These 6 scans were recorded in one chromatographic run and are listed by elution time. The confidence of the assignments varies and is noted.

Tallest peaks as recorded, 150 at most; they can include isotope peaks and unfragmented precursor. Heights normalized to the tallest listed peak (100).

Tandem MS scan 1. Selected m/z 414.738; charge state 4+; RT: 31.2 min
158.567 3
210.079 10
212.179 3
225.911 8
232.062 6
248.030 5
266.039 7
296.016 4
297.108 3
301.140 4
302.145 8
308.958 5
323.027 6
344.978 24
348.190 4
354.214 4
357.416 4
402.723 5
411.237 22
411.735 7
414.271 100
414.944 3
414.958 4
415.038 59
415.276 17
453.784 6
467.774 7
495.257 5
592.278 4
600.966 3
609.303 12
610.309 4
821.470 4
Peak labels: {"411.24": "b8 2+", "609.30": "y5", "467.77": "b9 2+", "411.74": "b8 2+ iso1", "495.26": "y4", "402.72": "b8-NH3 2+", "821.47": "b8", "592.28": "y5-NH3", "610.31": "y5 iso1", "348.19": "y3", "354.21": "b7 2+"}
Likeliest peptide: KSVAHALNILNFSNK
Certainty: 0.90
Modified residues: none
Bonds covered: 6 of 14
Neutral mass: 1654.923 Da
Residues the ladder does not order: K1-L7, S13-K15

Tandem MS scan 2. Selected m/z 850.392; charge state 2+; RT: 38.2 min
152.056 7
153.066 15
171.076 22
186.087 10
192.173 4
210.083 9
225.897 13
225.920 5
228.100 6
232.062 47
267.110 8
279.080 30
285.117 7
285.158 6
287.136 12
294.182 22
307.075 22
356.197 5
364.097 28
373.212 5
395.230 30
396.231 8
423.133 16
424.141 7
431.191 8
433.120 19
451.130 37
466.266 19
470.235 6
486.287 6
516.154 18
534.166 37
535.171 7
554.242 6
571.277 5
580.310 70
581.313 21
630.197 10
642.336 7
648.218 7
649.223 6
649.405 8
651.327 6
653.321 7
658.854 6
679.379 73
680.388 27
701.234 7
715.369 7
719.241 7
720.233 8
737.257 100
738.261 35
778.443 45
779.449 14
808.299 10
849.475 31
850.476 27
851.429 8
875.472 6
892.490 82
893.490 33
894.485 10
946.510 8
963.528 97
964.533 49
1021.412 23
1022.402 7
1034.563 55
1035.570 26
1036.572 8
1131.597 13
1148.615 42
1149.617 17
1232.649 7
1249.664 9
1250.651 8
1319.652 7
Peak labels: {"737.26": "b7", "963.53": "y9", "892.49": "y8", "679.38": "y6", "580.31": "y5", "1034.56": "y10", "964.53": "y9 iso1", "778.44": "y7", "1148.62": "y11", "534.17": "b5-H2O", "451.13": "b4", "738.26": "b7 iso1", "893.49": "y8 iso1", "395.23": "y3", "279.08": "a2", "364.10": "b3", "680.39": "y6 iso1", "1035.57": "y10 iso1", "1021.41": "b10", "307.08": "b2", "294.18": "y2", "581.31": "y5 iso1", "433.12": "b4-H2O", "466.27": "y4", "1149.62": "y11 iso1", "423.13": "a4", "779.45": "y7 iso1", "287.14": "internal-TNA", "186.09": "internal-NA", "894.49": "y8 iso2", "808.30": "b8", "1249.66": "y12", "396.23": "y3 iso1", "1036.57": "y10 iso2", "720.23": "b7-NH3", "946.51": "y9-NH3", "1319.65": "y13-NH3", "719.24": "b7-H2O", "535.17": "b5-H2O iso1", "424.14": "a4 iso1", "285.16": "internal-ANV", "875.47": "y8-NH3"}
Likeliest peptide: C[Pyro-carbamidomethyl]YGSTNAANVVNATFK
Certainty: 0.75
Neutral mass: 1698.769 Da

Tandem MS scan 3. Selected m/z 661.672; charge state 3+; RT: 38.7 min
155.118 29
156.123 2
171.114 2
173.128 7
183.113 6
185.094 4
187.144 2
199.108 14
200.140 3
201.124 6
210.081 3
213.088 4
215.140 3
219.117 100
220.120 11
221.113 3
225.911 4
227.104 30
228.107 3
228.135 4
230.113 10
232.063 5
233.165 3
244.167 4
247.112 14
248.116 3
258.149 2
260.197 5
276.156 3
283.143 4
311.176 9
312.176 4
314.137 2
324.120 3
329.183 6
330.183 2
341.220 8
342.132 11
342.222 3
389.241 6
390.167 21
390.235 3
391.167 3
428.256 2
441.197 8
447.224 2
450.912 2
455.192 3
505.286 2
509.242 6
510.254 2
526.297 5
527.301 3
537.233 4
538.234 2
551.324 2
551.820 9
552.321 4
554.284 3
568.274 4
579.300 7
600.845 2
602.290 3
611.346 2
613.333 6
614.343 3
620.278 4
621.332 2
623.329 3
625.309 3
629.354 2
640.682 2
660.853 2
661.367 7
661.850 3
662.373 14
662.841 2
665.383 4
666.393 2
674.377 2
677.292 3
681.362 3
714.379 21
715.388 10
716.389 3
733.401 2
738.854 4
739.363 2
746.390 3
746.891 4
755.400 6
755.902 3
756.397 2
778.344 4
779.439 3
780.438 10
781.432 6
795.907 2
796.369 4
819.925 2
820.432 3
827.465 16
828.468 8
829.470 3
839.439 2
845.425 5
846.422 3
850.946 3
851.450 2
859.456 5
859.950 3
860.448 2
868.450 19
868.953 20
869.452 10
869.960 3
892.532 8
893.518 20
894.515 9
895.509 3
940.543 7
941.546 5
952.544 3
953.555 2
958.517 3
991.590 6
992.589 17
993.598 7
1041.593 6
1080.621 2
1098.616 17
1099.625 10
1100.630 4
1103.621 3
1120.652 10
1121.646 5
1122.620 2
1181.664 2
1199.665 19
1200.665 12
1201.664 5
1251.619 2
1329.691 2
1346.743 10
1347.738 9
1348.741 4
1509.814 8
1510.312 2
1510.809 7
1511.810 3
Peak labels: {"219.12": "a2", "227.10": "internal-PE", "714.38": "y6", "390.17": "internal-PEY", "868.95": "y15 2+ iso1", "1199.67": "y11", "868.45": "y15 2+", "1098.62": "y10", "827.47": "y7", "247.11": "b2", "199.11": "internal-PE-CO", "1200.67": "y11 iso1", "220.12": "a2 iso1", "715.39": "y6 iso1", "869.45": "y15 2+ iso2", "1099.63": "y10 iso1", "1346.74": "y12", "1347.74": "y12 iso1", "1509.81": "y13", "828.47": "y7 iso1", "940.54": "y8", "1510.81": "y13 iso1", "579.30": "y15 3+", "613.33": "y5", "755.40": "y13 2+", "183.11": "b2-CH4SO", "389.24": "y3", "1041.59": "y9", "1201.66": "y11 iso2", "526.30": "y4", "859.46": "y15-H2O 2+", "260.20": "y2", "941.55": "y8 iso1", "746.89": "y13-NH3 2+", "1100.63": "y10 iso2", "537.23": "internal-PEYF", "1348.74": "y12 iso2", "755.90": "y13 2+ iso1", "1511.81": "y13 iso2", "248.12": "b2 iso1", "829.47": "y7 iso2", "820.43": "y14 2+ iso1", "455.19": "b4-H2O", "391.17": "internal-PEY iso1", "228.11": "internal-PE iso1", "869.96": "y15 2+ iso3", "746.39": "y13-H2O 2+", "215.14": "internal-TL", "859.95": "y15-H2O 2+ iso1", "527.30": "y4 iso1", "716.39": "y6 iso2", "860.45": "y15-H2O 2+ iso2", "1329.69": "y12-NH3", "1181.66": "y11-H2O", "819.93": "y14 2+", "1080.62": "y10-H2O", "538.23": "internal-PEYF iso1", "187.14": "internal-TL-CO"}
Likeliest peptide: M[Oxidation]VPEYFTGTLLTSHEIK with an M+1 precursor
Certainty: 0.99
Modified residues: oxidation on M1
Bonds covered: 14 of 16
Neutral mass: 1981.994 Da (M+1 peak)
Residues the ladder does not order: M1-V2, I16-K17

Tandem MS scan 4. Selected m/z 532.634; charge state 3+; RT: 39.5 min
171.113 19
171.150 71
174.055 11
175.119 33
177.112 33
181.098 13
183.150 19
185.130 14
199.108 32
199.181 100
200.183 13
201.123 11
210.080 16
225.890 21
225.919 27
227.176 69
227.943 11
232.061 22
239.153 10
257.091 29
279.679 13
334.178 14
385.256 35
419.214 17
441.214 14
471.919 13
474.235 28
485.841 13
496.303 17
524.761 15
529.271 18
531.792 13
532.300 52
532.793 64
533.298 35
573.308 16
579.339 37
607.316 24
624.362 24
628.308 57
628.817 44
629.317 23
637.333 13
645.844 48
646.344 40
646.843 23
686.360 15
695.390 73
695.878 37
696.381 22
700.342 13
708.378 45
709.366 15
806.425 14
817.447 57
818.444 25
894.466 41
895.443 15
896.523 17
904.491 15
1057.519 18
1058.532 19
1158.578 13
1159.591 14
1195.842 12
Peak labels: {"199.18": "a2", "227.18": "b2", "628.31": "y10 2+", "532.30": "prec 3+", "708.38": "y6", "894.47": "y7", "579.34": "y5", "385.26": "y3", "175.12": "y1", "1057.52": "y8", "529.27": "y8 2+", "419.21": "y10 3+", "1159.59": "y9 iso1", "200.18": "a2 iso1", "1158.58": "y9"}
Likeliest peptide: ILLPTYWEGHPLR with an M+1 precursor
Certainty: 0.99
Modified residues: none
Bonds covered: 9 of 12
Neutral mass: 1594.880 Da (M+1 peak)
Residues the ladder does not order: G9-H10, P11-L12

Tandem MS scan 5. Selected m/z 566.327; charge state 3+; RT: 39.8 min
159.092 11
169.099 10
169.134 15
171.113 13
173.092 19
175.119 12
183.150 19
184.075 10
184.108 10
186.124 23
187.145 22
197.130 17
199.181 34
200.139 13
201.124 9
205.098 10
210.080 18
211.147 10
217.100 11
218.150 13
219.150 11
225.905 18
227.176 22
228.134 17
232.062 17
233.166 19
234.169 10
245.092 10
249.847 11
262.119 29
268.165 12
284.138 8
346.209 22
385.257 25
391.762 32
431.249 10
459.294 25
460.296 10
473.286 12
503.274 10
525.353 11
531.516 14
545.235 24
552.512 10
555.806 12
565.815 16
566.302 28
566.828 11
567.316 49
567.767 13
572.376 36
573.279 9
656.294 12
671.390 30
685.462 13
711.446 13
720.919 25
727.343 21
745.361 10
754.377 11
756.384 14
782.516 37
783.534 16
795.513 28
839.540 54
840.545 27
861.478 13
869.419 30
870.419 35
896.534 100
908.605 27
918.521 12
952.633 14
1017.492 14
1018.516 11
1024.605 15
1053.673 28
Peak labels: {"839.54": "y9", "782.52": "y8", "572.38": "y6", "391.76": "y8 2+", "1053.67": "y11", "840.55": "y9 iso1", "459.29": "y5", "545.24": "b6", "346.21": "y4", "727.34": "b8-H2O", "173.09": "b2", "952.63": "y10", "685.46": "y7", "218.15": "y2", "200.14": "y2-H2O", "268.17": "internal-IGP", "745.36": "b8", "460.30": "y5 iso1", "201.12": "y2-NH3"}
Likeliest peptide: ATSGNNVTIGPILLGAAK
Certainty: 0.99
Modified residues: none
Bonds covered: 11 of 17
Neutral mass: 1695.959 Da
Residues the ladder does not order: A1-T2, S3-N6, G15-A16, A17-K18

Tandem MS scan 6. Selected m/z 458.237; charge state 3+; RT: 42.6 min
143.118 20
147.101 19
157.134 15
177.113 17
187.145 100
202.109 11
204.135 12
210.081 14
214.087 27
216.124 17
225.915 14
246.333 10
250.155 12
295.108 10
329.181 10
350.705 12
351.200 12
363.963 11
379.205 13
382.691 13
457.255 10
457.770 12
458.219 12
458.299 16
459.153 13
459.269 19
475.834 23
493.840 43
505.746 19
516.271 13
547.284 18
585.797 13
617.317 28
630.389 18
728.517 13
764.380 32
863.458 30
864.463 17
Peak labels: {"187.15": "a2", "764.38": "y6", "863.46": "y7", "617.32": "y5", "505.75": "y8 2+", "864.46": "y7 iso1", "382.69": "y6 2+", "379.21": "y3", "516.27": "y4"}
Likeliest peptide: TLFM[Oxidation]VFTHGFR with an M+1 precursor
Certainty: 0.99
Modified residues: oxidation on M4
Bonds covered: 6 of 10
Neutral mass: 1371.689 Da (M+1 peak)
Residues the ladder does not order: T1-F3, G9-R11

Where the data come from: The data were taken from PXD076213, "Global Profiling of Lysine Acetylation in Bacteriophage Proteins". The study profiles lysine acetylation across the proteome of the Acinetobacter baumannii phage vB_AbaM_DLP3. It compares purified phage particles with phage-infected host cells sampled 15 minutes after infection, and tests several protein solubilisation methods (urea, RapiGest, deoxycholate) to improve coverage. Proteins were subjected to digestion with trypsin. Measured on Q Exactive HF (HCD).